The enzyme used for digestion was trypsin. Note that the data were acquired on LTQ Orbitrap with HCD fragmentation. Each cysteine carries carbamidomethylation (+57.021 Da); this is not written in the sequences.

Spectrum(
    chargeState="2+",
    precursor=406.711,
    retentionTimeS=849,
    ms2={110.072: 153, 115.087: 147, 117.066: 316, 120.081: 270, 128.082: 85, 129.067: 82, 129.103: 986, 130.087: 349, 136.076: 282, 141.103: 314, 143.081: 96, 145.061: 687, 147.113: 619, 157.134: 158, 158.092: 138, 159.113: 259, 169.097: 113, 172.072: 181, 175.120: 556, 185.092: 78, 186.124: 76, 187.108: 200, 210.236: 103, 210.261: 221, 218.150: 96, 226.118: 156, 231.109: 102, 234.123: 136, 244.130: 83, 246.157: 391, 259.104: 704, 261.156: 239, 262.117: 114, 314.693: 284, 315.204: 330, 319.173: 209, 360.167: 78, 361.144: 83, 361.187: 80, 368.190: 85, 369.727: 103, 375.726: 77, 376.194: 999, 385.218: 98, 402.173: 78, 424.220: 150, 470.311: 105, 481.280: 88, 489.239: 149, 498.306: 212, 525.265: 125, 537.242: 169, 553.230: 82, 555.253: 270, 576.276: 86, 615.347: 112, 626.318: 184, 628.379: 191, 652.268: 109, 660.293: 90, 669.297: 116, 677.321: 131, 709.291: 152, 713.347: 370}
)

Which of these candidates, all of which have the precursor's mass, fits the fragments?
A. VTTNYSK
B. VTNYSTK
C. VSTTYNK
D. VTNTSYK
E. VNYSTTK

It is C, VSTTYNK. Looking at matched b and y ions, we get 2 for A, 2 for B, 7 for C, 2 for D and 2 for E.

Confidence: near certain
Peak annotations: y_1-H2O 129.103, y_1-NH3 130.087, imm. Y 136.076, y_1 147.113, a_2 159.113, b_2-H2O 169.097, b_2 187.108, y_2-NH3 244.130, y_2 261.156, y_3 424.220, y_4 525.265, y_5 626.318, y_6 713.347